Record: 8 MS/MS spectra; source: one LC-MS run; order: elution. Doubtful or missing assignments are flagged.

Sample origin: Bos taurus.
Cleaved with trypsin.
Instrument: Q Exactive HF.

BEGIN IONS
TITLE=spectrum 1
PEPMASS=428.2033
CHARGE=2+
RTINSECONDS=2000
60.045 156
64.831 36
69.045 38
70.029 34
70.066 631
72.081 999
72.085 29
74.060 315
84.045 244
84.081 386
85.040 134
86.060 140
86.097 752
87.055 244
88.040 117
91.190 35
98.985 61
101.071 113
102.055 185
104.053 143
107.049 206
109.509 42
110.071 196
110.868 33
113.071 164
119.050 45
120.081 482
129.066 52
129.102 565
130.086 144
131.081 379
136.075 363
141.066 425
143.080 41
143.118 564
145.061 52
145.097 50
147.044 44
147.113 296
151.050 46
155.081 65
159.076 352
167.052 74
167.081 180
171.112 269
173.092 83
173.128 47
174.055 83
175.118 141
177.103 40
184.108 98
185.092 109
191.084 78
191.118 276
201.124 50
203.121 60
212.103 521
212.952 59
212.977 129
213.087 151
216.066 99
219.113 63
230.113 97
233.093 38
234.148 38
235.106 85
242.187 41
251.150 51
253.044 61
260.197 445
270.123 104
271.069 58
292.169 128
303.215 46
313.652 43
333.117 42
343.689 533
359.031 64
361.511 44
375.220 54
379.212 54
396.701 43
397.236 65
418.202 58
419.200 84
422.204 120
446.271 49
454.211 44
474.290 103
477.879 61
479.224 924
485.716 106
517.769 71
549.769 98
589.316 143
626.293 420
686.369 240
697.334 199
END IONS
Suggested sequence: GTAFGGW[Dioxidation]K, fairly confident, 90%
Modified residues: dioxidation on W7
Peak annotations:
ion	m/z
imm. T	74.060
imm. K-NH3	84.081
imm. F	120.081
y1-H2O	129.102
y1-NH3	130.086
a2	131.081
b2-H2O	141.066
y1	147.113
b2	159.076
b3-H2O	212.103
b3	230.113
y5++	313.652
GGW[Dioxidation] internal	333.117
parent-H2O++	419.200
y3	422.204
y4	479.224
y5	626.293
y6	697.334

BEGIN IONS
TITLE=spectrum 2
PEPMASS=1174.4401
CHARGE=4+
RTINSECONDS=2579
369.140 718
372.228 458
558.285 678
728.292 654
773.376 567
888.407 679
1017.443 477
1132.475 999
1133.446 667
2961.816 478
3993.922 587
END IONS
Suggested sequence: EEQPPM[Oxidation]PSPPTEEEDEDEEDEETEEDEDEEDEDSQGEQPK picked at isotope +2, tentative, 55%; anything else, tentative, 45%
Peak annotations:
ion	m/z
b3-H2O	369.140
y3	372.228
y5	558.285
b6	728.292
y7	773.376
y8	888.407
y9	1017.443
y10	1132.475

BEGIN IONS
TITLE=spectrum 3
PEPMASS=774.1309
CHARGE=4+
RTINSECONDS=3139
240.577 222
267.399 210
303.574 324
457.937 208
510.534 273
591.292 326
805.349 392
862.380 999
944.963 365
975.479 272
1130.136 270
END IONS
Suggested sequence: SLPGC[Propionamide]AERPTAHPSGSVGLTQLGGSGWGEGR picked at isotope +1, tentative, 60%; anything else, tentative, 40%
Peak annotations:
ion	m/z
PTAHPS internal	591.292
y8	805.349
y9	862.380
b19++	944.963
y10	975.479

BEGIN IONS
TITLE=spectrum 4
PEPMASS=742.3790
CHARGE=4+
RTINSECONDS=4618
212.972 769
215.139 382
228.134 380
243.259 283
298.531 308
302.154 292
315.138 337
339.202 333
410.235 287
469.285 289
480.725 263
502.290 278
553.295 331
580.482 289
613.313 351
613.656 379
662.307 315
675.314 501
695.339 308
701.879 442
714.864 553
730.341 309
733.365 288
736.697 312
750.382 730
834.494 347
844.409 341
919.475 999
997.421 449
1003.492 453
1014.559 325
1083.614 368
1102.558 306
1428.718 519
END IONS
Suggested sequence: WQQLSTDTPAPLQAPTQVQSLFHSER picked at isotope +1, tentative, 60%; anything else, tentative, 40%
Peak annotations:
ion	m/z
PLQ internal	339.202
APLQ internal	410.235
y16+++	613.313
y5	675.314
y12++	714.864
y13++	750.382
y16++	919.475
y8	1003.492
y9	1102.558
y12	1428.718

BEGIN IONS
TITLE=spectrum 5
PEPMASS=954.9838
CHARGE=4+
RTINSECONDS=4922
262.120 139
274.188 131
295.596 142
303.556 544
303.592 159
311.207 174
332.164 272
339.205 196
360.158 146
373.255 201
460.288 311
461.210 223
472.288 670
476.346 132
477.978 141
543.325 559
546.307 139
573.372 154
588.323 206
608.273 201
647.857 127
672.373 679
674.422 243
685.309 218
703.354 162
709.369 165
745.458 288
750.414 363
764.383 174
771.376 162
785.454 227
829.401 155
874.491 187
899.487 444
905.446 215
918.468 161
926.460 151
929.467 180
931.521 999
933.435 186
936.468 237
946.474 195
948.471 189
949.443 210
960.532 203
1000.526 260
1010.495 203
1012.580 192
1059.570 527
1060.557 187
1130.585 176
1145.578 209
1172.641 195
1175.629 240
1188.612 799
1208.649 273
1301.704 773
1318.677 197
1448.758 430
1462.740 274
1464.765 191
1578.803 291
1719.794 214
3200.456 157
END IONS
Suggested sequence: LLVSHEAPLTGGFASEISSTVQEEC[Propionamide]FLNLEAPISR picked at isotope +1, fairly confident, 85%; anything else, doubtful, 15%
Modified residues: propionamide on C25
Peak annotations:
ion	m/z
GGF internal	262.120
y4	472.288
y5	543.325
b12++	588.323
y6	672.373
b7	750.414
y7	785.454
y8	899.487
y34++++	926.460
b9	960.532
y9	1012.580
b12	1175.629
y12	1462.740

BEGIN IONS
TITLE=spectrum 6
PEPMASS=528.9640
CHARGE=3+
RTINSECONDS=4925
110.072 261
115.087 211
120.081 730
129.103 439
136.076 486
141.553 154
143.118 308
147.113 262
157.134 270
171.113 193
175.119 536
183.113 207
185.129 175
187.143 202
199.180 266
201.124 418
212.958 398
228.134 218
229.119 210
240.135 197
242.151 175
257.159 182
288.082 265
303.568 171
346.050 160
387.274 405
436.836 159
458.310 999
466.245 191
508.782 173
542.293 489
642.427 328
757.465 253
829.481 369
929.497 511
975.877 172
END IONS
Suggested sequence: ISAAQALGDDLAALVR picked at isotope +1, confident, 99%
Modified residues: none
Peak annotations:
ion	m/z
y1	175.119
b2-H2O	183.113
b2	201.124
ALG internal	242.151
y2-NH3	257.159
GDD internal	288.082
y3	387.274
y4	458.310
b6	542.293
y6	642.427
y7	757.465
y9	929.497

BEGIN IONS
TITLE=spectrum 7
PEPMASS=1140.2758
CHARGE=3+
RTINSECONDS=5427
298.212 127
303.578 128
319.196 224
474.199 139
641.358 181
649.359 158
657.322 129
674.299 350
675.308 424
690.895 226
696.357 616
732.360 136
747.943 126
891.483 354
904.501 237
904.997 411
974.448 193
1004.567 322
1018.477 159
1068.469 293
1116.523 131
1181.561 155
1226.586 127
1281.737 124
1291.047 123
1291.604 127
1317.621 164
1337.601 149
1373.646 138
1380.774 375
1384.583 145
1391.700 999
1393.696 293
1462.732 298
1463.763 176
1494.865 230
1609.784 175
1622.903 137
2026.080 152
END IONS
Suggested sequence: LLALLYLAHASDVLENAFAPLLDEQYDVATK picked at isotope +2, fairly confident, 90%
Modified residues: none
Peak annotations:
ion	m/z
b3	298.212
y3	319.196
b12++	641.358
b13++	690.895
y6	696.357
b17++	904.501
b17++ 13C	904.997
b19-H2O++	1004.567
y9	1068.469
y10	1181.561
b12	1281.737
b13	1380.774
y12	1391.700
y13	1462.732
y14	1609.784
b15	1622.903
b19	2026.080

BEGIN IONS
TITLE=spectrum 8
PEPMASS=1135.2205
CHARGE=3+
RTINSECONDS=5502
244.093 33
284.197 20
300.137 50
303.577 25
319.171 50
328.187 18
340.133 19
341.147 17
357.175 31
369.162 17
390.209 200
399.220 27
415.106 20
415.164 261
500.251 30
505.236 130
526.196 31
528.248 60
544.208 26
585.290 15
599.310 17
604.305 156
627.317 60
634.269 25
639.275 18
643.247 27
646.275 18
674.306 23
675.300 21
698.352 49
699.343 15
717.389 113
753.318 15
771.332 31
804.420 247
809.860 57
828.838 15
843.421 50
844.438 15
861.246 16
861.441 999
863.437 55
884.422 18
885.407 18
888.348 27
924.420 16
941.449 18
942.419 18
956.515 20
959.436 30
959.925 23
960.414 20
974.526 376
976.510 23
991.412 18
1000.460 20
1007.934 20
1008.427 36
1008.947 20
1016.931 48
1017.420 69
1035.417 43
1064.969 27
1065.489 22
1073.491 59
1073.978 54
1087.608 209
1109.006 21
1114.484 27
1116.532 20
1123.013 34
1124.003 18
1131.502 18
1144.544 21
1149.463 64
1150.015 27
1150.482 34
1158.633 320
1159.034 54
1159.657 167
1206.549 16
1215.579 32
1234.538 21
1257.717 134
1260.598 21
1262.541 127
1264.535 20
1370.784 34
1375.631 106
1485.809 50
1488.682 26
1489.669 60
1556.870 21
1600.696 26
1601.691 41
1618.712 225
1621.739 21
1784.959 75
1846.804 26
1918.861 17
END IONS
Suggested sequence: DQDFHSGTFGGILNEPMADLVALLGSLVDASGR picked at isotope +1, fairly confident, 90%
Modified residues: none
Peak annotations:
ion	m/z
b2	244.093
GIL internal	284.197
PMA internal	300.137
y3	319.171
DLV internal	328.187
NEP internal	341.147
LNE internal	357.175
y4	390.209
PMAD internal	415.164
y5	505.236
PMADL internal	528.248
y6	604.305
PMADLV internal	627.317
b5	643.247
y7	717.389
y8	804.420
b15++	809.860
y9	861.441
b8	888.348
y10-H2O	956.515
y10	974.526
b19-H2O++	1007.934
b19-NH3++	1008.427
b19++	1016.931
b9	1035.417
b20-NH3++	1064.969
y11	1087.608
b21++	1123.013
b11	1149.463
b22-NH3++	1150.015
y13	1257.717
b12	1262.541
b13	1375.631
b14	1489.669
y16	1556.870
b15-H2O	1600.696
b15-NH3	1601.691
b15	1618.712
y18	1784.959
b17	1846.804